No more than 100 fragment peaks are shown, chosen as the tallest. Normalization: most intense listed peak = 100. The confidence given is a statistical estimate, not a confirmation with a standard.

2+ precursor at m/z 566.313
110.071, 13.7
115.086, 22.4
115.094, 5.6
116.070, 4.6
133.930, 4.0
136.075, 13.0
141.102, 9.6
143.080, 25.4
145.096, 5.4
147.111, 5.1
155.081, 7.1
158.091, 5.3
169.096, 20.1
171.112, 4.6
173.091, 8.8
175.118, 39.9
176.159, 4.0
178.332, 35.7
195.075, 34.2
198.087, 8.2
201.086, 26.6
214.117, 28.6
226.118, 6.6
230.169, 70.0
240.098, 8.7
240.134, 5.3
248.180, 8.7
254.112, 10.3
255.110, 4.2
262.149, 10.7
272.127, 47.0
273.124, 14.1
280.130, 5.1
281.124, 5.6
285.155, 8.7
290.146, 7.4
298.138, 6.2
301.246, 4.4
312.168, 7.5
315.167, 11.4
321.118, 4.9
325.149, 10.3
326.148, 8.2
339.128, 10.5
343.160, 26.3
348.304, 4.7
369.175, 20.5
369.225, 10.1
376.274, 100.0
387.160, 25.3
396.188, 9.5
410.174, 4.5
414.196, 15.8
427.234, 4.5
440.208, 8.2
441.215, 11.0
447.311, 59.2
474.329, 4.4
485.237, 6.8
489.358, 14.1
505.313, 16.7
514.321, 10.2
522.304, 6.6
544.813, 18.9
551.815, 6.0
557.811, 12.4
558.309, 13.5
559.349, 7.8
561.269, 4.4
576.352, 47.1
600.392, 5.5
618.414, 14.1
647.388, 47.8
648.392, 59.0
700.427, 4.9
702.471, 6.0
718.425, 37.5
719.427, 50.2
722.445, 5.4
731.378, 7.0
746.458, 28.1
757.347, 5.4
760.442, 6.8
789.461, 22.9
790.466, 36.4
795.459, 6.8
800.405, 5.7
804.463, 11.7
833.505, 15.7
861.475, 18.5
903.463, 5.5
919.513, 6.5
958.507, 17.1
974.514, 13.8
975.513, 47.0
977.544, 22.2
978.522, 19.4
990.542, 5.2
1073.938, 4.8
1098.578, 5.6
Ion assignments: 376.274 (y1) | 447.311 (y2) | 576.352 (y3) | 647.388 (y4) | 718.425 (y5) | 789.461 (y6) | 143.080 (b2) | 214.117 (b3) | 343.160 (b4) | 414.196 (b5) | 485.237 (b6) | 325.149 (b4-18) | 396.188 (b5-18) | 115.086 (a2) | 315.167 (a4) | 230.169 (whole tag)
Rank 1: AAAEAAAEAK(+229.16) [near certain, 99%]
Calculated mass: 1130.6134 Da
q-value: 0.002
Protein: Melanoma-associated antigen D2 (MAGED2, Q9UNF1)
Residues: 485-494
Precursor neutral mass: 1130.611 Da
Order not fixed by the main ion series: none

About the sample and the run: Sampled organism(s): Homo sapiens. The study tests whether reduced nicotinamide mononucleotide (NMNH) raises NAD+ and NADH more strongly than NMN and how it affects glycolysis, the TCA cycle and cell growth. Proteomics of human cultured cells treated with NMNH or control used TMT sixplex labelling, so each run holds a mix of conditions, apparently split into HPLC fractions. Experimental condition: material: cultured cells. Protease: trypsin. Instrument: Orbitrap Fusion Lumos (fragmentation by HCD).